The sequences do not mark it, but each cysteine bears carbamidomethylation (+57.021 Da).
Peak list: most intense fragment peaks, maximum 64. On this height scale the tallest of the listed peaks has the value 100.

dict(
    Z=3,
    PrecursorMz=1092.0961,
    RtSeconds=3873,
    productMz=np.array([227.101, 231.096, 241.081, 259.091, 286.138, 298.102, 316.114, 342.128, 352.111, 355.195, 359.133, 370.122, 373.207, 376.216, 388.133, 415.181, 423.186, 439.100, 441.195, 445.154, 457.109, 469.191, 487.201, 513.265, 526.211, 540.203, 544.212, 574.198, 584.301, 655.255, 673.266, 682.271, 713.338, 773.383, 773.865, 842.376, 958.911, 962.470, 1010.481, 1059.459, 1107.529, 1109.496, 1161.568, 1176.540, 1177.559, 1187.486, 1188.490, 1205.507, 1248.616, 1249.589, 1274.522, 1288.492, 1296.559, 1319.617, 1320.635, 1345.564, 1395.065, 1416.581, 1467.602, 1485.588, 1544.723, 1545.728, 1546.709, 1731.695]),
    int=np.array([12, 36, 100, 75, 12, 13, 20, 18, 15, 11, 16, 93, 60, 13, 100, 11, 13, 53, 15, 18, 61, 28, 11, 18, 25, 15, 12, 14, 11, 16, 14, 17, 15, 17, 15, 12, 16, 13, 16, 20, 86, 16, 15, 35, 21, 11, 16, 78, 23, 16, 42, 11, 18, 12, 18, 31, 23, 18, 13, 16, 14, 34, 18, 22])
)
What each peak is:
* 373.21 = y3+ +PEK
* 540.20 = y4+ +S(ph)
* 682.27 = y6+ +AA
* 1205.51 = y11+
* 259.09 = b2+ +EE
* 388.13 = b3+ +E
* 487.20 = b4+ +V
* 673.27 = b6+ +GE
* 355.20 = y3-H2O+
* 513.27 = y5-H3PO4+
* 584.30 = y6-H3PO4+
* 713.34 = y7-H3PO4+
* 1010.48 = y10-H3PO4+
* 1107.53 = y11-H3PO4+
* 1187.49 = y11-H2O+
* 1274.52 = y12-H3PO4+
* 958.91 = y19-H3PO4++
* 241.08 = b2-H2O+
* 370.12 = b3-H2O+
* 469.19 = b4-H2O+
* 526.21 = b5-H2O+
* 655.26 = b6-H2O+
* 1288.49 = b24-NH3++
* 231.10 = a2+
* 227.10 = internal-PE
* 286.14 = internal-EVG
* 298.10 = internal-GEE-H2O
* 316.11 = internal-GEE
* 415.18 = internal-EEVG
* 445.15 = internal-GEEE
* 1188.49 = y11-H2O+ isotope
Rank 1: EEEVGEEEEAEGGEEAAKS(ph)PPAEEAAS(ph)PEK (confidence 99%)
Mods: phosphorylation on S19 and phosphorylation on S27
Error: +0.5 ppm
Matched intensity: 60%
Backbone bonds with an ion: 8 of 29
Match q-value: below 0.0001
Protein match: IF rod domain-containing protein (EGK_02917, G7N3J3)
Residues: 331-360
Species: Macaca mulatta
Measured neutral mass: 3273.266 Da
Order not shown by the fragments: G5-E6, E7-S19, P20-E24, P28-K30

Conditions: Species in the dataset: Macaca mulatta and Rattus norvegicus. Conditions of this sample: material: dorsolateral prefrontal cortex; time: 19.5 years of age; age group: aged, low tau phosphorylation; extract: heat-stable fraction, TiO2 phosphopeptide enrichment. Cleavage enzyme: trypsin. Mass spectrometer: Q Exactive.